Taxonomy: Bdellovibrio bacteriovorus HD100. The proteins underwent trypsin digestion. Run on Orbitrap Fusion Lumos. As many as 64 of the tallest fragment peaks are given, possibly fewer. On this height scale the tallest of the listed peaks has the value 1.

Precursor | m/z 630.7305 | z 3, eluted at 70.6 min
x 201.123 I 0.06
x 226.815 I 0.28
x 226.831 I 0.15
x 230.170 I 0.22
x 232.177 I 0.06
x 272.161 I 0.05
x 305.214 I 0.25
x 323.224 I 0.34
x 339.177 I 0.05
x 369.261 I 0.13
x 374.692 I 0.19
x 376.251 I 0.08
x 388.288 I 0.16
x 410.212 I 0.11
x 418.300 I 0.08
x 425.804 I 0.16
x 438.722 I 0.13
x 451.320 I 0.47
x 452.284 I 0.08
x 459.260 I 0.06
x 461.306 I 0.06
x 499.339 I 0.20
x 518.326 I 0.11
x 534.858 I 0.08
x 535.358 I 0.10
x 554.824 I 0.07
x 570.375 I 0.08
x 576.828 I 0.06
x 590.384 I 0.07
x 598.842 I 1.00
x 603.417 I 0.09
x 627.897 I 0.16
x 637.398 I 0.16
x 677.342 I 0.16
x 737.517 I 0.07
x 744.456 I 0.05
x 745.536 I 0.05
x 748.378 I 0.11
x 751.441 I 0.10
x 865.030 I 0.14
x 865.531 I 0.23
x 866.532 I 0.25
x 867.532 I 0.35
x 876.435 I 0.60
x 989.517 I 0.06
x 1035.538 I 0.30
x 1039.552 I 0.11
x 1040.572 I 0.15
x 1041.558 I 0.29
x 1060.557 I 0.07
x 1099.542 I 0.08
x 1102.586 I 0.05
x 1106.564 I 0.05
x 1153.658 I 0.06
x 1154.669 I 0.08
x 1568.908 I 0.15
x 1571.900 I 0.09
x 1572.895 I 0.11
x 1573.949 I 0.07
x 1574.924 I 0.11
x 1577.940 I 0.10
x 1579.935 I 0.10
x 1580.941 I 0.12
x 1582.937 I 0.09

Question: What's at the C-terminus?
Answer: Residue: lysine (K).

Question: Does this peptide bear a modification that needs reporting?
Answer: Yes, it bears a TMTpro tag on the N-terminus, a TMTpro tag on K1 and a TMTpro tag on K8.

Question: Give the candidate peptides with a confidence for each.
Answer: (+304.21)-K(+304.21)IFAANWK(+304.21) (secure)

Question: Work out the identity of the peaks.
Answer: {"whole tag": 305.214, "b1^2": 369.261, "b2^2": 425.804, "y1": 451.320, "b3^2": 499.339, "b4^2": 534.858, "b4^2+i": 535.358, "b5^2": 570.375, "y2": 637.398, "b1": 737.517, "y3": 751.441, "y7": 1153.658, "y7+i": 1154.669}

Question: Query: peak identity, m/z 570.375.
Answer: The peak at m/z 570.375 comes from b5^2, that is, the first 5 residues (KIFAA), charge 2+.